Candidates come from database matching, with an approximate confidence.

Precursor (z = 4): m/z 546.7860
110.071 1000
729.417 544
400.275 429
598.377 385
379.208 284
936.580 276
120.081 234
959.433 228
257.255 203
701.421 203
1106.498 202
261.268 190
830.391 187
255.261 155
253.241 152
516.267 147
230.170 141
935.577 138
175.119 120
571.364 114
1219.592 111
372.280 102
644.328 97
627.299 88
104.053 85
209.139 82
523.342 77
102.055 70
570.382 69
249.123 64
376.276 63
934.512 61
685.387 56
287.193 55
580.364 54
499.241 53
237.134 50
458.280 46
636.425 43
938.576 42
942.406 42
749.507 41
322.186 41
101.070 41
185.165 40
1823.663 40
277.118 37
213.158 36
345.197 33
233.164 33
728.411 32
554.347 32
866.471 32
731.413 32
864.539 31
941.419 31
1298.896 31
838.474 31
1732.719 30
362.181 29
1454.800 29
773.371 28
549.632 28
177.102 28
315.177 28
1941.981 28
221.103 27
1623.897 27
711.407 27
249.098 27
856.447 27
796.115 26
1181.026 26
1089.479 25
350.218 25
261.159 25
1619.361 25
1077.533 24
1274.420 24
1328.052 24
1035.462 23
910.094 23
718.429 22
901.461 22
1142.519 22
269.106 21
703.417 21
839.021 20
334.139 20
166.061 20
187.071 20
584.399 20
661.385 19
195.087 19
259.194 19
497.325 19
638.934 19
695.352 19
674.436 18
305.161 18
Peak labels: {"175.119": "y_1", "322.186": "y_2", "379.208": "y_3", "516.267": "y_4", "644.328": "y_5", "773.371": "y_6", "830.391": "y_7", "959.433": "y_8", "1106.498": "y_9", "1219.592": "y_10", "287.193": "b_1", "400.275": "b_2", "497.325": "b_3", "598.377": "b_4", "729.417": "b_5", "866.471": "b_6", "305.161": "y_2-NH3", "362.181": "y_3-NH3", "499.241": "y_4-NH3", "627.299": "y_5-NH3", "941.419": "y_8-H2O", "942.406": "y_8-NH3", "1089.479": "y_9-NH3", "580.364": "b_4-H2O", "711.407": "b_5-H2O", "259.194": "a_1", "372.280": "a_2", "570.382": "a_4", "701.421": "a_5", "185.165": "internal VL-CO", "187.071": "internal EG", "195.087": "internal HG", "209.139": "internal HV-CO", "213.158": "internal VL", "233.164": "internal LF-CO", "237.134": "internal HV", "249.123": "internal FE-CO", "261.159": "internal LF", "269.106": "internal MH", "277.118": "internal FE", "334.139": "internal FEG", "350.218": "internal HVL", "101.070": "imm. Q", "102.055": "imm. E", "104.053": "imm. M", "110.071": "imm. H", "120.081": "imm. F", "230.170": "whole tag"}
Candidates, best first:
  (tmt)-GIPTMHVLFEGEQHGFR	near certain
Formula: C96[13C]4H151N26[15N]O26S | Calculated mass: 2183.1149 Da | Precursor mass error: +0.0 ppm | Intensity explained: 69% | Cleavages seen: 16 of 16 | Source protein: Peptidase S9 prolyl oligopeptidase catalytic domain-containing protein (MGAL_10B015436, A0A8B6CZV8) | Position in protein: 634-650

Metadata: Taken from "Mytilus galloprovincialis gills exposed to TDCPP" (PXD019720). Organism: Mytilus galloprovincialis. The sample: run type: fraction series; material: gills; mixed conditions: control, solvent control (acetone) and TDCPP 10 µg/L at 7 and 28 days; extract: high pH reversed-phase peptide fraction; fraction: fraction 6. The protease here was trypsin. Recorded on LTQ Orbitrap Elite.